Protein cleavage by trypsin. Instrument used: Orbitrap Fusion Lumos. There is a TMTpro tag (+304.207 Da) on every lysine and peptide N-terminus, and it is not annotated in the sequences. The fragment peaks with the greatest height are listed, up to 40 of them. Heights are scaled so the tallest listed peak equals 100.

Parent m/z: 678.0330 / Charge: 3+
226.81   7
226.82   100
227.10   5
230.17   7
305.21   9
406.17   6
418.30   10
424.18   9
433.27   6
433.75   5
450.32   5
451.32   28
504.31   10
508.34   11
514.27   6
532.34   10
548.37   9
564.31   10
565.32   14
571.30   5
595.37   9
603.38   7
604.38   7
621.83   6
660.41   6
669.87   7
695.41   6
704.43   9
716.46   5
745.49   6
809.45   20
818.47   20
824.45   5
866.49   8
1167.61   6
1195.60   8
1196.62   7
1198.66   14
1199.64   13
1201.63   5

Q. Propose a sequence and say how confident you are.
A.
1) INYNIDEPSSSGK (confident)

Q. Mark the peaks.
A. {"y1": 451.32, "b4": 809.45, "y2": 508.34, "b1": 418.30, "b2": 532.34, "y3": 595.37, "tag ion": 305.21, "y6": 866.49, "b3": 695.41, "y6++": 433.75}

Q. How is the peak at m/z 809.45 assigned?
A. The ion observed at m/z 809.45 is b4. It represents the first 4 residues (INYN), charge 1+.